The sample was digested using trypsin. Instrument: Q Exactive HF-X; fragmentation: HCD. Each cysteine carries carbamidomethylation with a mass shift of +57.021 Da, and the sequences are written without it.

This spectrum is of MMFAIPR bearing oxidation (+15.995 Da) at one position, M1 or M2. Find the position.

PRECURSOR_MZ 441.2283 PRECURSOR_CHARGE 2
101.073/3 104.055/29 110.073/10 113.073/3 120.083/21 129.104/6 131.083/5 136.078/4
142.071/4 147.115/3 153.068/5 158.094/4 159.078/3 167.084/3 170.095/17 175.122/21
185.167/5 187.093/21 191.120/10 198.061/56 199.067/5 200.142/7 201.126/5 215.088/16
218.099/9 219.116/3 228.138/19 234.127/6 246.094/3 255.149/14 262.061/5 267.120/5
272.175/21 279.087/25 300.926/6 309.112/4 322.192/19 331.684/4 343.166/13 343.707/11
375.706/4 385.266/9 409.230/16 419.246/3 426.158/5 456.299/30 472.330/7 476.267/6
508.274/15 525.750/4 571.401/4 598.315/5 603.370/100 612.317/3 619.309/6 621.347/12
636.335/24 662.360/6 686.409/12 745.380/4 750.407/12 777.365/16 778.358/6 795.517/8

With the modification on M2 there is a fit to y6^2 at 375.706 and y6 at 750.407; with it on M1 there is not. M2 carries the modification: MM[Oxidation]FAIPR.

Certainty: very high, 99%
Explained peaks: 175.122 = y1; 272.175 = y2; 456.299 = y4; 603.370 = y5; 750.407 = y6; 375.706 = y6^2; 279.087 = b2; 426.158 = b3; 158.094 = y1-17; 255.149 = y2-17; 686.409 = y6-64; 343.707 = y6-64^2; 215.088 = b2-64; 409.230 = precursor-64^2; 104.055 = imm. M; 120.083 = imm. F